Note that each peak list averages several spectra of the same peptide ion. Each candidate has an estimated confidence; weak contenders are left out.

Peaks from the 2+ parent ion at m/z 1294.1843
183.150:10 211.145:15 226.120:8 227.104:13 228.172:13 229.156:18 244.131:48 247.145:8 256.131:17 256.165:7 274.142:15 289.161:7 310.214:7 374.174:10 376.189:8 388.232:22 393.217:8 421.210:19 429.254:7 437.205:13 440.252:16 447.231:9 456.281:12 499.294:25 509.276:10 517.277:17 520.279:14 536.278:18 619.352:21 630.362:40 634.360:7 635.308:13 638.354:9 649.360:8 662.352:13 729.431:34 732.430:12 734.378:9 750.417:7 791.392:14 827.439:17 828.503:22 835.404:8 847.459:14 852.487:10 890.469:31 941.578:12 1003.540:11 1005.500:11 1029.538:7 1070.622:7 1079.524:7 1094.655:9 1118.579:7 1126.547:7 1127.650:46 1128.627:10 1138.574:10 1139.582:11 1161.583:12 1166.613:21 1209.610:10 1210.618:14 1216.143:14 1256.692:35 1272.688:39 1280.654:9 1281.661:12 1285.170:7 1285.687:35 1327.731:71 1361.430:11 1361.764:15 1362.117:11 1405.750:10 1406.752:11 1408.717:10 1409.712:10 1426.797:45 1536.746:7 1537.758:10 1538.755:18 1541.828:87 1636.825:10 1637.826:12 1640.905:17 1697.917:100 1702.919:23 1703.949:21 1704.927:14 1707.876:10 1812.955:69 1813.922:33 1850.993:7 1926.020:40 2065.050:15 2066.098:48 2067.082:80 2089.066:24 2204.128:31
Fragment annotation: y3 at 388.232, y4 at 517.277, y5 at 630.362, y6 at 729.431, y7 at 828.503, y8 at 941.578, y9 at 1070.622, y10 at 1127.650, y11 at 1256.692, y12 at 1327.731, y13 at 1426.797, y14 at 1541.828, y15 at 1640.905, y16 at 1697.917, y17 at 1812.955, y18 at 1926.020, y19 at 2089.066, y20 at 2204.128, y21(2+) at 1166.613, y22(2+) at 1216.143, b2 at 256.165, b4 at 499.294, b5 at 662.352, b7 at 890.469, b10 at 1161.583, b9-NH3 at 1029.538, a2 at 228.172, a5 at 634.360, prec-H2O(2+) at 1285.170, prec-NH3(2+) at 1285.687, int KD at 244.131, int KDYL at 520.279
ID: [+43.0058]-LVKDYLDGVDVAEGELVVLENVR
Chance of being right: 90%
Other candidates: LVK[+43.0058]DYLDGVDVAEGELVVLENVR (5%)
These differ only in where the modification sits.
Modifications: carbamylation on the N-terminus | Chemical formula: C114H187N29O39 | Protein match: Phosphoglycerate kinase (pgk, P0A799) | Position in protein: 91-113 | Taxon: Escherichia coli | Order not shown by the fragments: N21-R23

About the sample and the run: Biological source: Escherichia coli. Fragmentation = HCD.